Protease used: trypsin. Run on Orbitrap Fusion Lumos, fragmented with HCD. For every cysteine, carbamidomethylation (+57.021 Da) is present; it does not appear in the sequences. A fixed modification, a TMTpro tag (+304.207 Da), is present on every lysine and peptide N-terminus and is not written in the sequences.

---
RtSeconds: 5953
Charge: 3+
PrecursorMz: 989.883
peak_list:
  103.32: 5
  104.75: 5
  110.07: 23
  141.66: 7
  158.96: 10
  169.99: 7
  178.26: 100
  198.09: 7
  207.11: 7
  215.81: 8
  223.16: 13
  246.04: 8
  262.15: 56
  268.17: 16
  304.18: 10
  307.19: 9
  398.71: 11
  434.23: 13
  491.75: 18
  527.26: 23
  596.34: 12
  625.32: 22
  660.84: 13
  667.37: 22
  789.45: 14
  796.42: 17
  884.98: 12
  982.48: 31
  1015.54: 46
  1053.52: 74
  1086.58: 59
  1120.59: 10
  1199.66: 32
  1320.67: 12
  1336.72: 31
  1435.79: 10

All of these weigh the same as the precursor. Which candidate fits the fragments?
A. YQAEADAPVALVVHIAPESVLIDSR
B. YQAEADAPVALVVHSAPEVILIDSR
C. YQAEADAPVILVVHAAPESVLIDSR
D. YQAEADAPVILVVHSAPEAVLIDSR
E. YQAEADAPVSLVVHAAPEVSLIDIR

A - YQAEADAPVALVVHIAPESVLIDSR. The b and y ions that match come to 14 for A, 11 for B, 9 for C, 6 for D and 5 for E.

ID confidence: good
Annotated peaks: b_7 (1053.52), y_10 (1086.58), y_2 (262.15), y_9 (1015.54), y_11 (1199.66), b_6 (982.48), y_12 (1336.72), H immonium (110.07), b_3 (667.37), b_4 (796.42), APV internal (268.17), y_7 (789.45), b_10 (1320.67), b_14++ (884.98), b_2 (596.34), y_13 (1435.79)